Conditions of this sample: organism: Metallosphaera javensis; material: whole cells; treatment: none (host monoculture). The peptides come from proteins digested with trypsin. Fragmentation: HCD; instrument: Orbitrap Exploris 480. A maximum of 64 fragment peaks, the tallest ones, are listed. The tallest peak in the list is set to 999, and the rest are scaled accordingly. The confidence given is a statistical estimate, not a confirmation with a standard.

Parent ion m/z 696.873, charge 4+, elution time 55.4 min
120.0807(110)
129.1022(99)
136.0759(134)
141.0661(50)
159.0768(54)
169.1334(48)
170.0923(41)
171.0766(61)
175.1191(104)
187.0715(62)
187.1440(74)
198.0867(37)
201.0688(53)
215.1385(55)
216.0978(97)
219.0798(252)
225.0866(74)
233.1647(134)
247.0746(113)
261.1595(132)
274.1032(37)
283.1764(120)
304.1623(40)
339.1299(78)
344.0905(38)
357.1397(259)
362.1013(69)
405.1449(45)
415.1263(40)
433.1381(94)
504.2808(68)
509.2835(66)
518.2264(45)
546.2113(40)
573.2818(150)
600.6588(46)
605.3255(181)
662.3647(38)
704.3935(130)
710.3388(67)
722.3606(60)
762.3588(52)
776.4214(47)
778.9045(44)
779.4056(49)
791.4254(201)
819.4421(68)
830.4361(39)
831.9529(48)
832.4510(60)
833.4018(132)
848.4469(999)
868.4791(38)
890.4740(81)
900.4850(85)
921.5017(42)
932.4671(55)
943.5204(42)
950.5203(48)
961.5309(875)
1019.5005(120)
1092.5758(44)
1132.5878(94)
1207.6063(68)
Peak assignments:
ion	m/z
y1 +R	175.1191
y5	573.2818
y6 +H	710.3388
y15++	831.9529
y16++ +H	900.4850
y16+++	600.6588
y21+++	776.4214
y22+++ +E	819.4421
b3 +GGT	216.0978
y5-CH4SO	509.2835
y9-H2O	1019.5005
y16-CH4SO++	868.4791
b3-H2O	198.0867
y15++ isotope	832.4510
Suggested sequence: GGTIEDSILVHGLVLDKEVVHPGM(+15.99)PR, probable, 90%
Modifications: oxidation on M24; Bonds covered: 8 of 25; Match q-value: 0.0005; Precursor neutral mass: 2783.463 Da; Order not shown by the fragments: G1-T3, D6-V10, G12-V20, P22-P25
Probable co-eluting peptide: TGDMVEVVSGPFR/2 at m/z 697.34, with b2 159.0768, b3 274.1032, b4 405.1449, y6 662.3647, y8 890.4740